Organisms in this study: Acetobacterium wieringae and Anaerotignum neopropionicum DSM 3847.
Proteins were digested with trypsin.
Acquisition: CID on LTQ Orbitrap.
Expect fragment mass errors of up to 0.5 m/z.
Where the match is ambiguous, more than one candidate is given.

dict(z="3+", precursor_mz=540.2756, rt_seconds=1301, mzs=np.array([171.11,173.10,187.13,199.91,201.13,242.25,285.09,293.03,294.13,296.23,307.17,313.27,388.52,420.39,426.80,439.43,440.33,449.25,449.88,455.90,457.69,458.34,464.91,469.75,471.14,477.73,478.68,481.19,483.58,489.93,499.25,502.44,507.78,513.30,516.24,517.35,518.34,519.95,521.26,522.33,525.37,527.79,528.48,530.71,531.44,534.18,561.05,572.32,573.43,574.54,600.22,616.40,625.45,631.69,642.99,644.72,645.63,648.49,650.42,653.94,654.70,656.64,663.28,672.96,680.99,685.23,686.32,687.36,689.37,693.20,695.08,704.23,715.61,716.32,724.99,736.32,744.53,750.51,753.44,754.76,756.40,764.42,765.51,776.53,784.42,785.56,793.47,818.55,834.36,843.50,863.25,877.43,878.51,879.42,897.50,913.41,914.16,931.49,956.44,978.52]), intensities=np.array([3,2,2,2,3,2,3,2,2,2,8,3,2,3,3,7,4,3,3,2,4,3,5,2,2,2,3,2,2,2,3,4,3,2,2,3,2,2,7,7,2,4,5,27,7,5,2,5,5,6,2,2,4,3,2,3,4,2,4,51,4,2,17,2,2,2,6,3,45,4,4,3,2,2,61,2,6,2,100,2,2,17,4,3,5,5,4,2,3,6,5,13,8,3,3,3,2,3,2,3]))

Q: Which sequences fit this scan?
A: IGAAGEKESIENLC[Carbamidomethyl]K, firm

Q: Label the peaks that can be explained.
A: y2 at 307.17, y5 at 663.28, y6 at 776.53, y11++ at 653.94, y12++ at 689.37, y13++ at 724.99, y14++ at 753.44, b2 at 171.11, b3 at 242.25, b4 at 313.27, b6 at 499.25, b8 at 756.40, b9 at 843.50, b10 at 956.44

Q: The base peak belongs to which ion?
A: Ion: y14++. m/z: 753.44. Corresponds to the last 14 residues (GAAGEKESIENLCK), charge 2+.

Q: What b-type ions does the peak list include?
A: b2, b3, b4, b6, b8, b9 and b10.

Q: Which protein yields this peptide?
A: Putative aldolase LsrF (lsrF_1, A0A136WIJ7, Anaerotignum neopropionicum), residues 146 to 160.